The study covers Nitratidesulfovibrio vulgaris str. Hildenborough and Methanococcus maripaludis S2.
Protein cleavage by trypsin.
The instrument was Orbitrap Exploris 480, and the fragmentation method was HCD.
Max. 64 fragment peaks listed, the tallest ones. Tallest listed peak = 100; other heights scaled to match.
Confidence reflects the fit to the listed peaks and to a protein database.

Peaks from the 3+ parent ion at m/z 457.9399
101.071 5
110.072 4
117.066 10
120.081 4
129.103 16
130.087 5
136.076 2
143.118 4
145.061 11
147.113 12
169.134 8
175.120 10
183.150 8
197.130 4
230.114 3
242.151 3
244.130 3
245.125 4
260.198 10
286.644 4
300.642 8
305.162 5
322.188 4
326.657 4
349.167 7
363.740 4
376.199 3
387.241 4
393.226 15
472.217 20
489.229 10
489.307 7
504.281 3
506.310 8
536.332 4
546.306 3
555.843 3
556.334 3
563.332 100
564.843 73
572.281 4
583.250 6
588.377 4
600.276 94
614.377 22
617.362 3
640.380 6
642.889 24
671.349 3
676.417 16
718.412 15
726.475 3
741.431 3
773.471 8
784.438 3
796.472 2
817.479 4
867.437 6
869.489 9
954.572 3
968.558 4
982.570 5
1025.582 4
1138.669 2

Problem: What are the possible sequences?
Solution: SGVGVRDIVTQLK (secure, 99%)

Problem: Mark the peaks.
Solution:
101.071 → imm. Q
117.066 → a2
129.103 → y1-H2O
130.087 → y1-NH3
145.061 → b2
147.113 → y1
244.130 → b3
260.198 → y2
489.307 → y4
536.332 → y9++
555.843 → y10-H2O++
556.334 → y10-NH3++
564.843 → y10++
588.377 → y5
614.377 → y11++
642.889 → y12++
671.349 → b7
784.438 → b8
954.572 → y8-H2O
Likely also present: AREDQPLGLAFR/3 at m/z 458.25, with y1 175.120, y2 322.188, y3 393.226, b4 472.217, y4 506.310, y5 563.332, b5 600.276, y6 676.417, y7 773.471, b8 867.437